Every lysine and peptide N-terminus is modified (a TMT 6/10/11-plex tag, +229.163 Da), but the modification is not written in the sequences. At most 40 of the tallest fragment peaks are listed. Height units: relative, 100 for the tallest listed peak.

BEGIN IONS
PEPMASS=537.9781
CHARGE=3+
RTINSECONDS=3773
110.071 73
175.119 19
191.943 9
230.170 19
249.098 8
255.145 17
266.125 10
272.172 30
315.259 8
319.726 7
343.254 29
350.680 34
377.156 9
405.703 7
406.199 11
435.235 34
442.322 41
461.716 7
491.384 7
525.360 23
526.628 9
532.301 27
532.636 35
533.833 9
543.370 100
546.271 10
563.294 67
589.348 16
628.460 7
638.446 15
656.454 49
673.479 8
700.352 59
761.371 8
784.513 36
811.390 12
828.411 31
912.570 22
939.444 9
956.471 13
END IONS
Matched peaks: 175.119 y1 +R, 272.172 y2 +P, 435.235 y3 +Y, 563.294 y4 +Q, 700.352 y5 +H, 350.680 y5++, 828.411 y6 +Q, 956.471 y7 +Q, 343.254 b1 +I, 442.322 b2 +V, 543.370 b3 +T, 656.454 b4 +L, 784.513 b5 +Q, 912.570 b6 +Q, 589.348 b8++ +HQ, 255.145 y2-NH3, 546.271 y4-NH3, 811.390 y6-NH3, 406.199 y6-NH3++, 939.444 y7-NH3, 525.360 b3-H2O, 638.446 b4-H2O, 315.259 a1, 628.460 a4, 532.301 prec-NH3+++, 266.125 internal QH, 110.071 imm H, 230.170 whole tag, 532.636 prec-NH3+++ 13C
Leading candidate: IVTLQQHQYPR (99%)
Modified residues: only the fixed ones
Monoisotopic mass: 1610.9096 Da
Bonds covered: 10 of 10

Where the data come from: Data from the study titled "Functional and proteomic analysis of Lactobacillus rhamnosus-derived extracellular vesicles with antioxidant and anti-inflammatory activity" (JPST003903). The biological source of the sample is Lacticaseibacillus rhamnosus. The sample: strain: BS-Pro-8 (KCTC 15876BP); material: bacterial vesicles (extracellular vesicles and cell-derived vesicles, pooled); method: TMT 6-plex, nano-LC C18, Orbitrap Exploris 480; tmt channels: extracellular vesicles and cell-derived vesicles. Proteins were subjected to digestion with trypsin. MS/MS fragmentation: HCD.